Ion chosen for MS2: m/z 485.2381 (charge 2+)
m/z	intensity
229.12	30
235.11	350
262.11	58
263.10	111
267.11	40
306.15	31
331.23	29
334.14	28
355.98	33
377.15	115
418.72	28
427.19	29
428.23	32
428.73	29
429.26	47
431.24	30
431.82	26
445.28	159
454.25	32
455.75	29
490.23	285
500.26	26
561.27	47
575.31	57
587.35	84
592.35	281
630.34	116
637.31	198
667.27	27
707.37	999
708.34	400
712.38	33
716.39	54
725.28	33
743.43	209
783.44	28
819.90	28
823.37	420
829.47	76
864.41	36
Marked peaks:
y3 +LAK 331.23
y4 +N 445.28
y5 +F 592.35
y6 +D 707.37
b2 +DF 263.10
y5-NH3 575.31
y7-H2O^2 418.72
a2 235.11
int DFN 377.15
int DFNL 490.23
Putative IDs:
#1 DFDFNLAK 99%
Share of listed intensity explained: 51%
Bond coverage: 4 of 7
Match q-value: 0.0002
Organism: Caulobacter vibrioides
Measured neutral mass: 968.462 Da
Probable second peptide in the scan: FDAFWER, 2+, precursor 485.72. Ions: b3 334.14, y4 637.31, y5 708.34, y6 823.37

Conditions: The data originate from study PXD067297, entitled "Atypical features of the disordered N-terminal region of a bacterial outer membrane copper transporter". Biological source: Caulobacter vibrioides NA1000. The digesting enzyme was trypsin. Recorded on timsTOF Pro.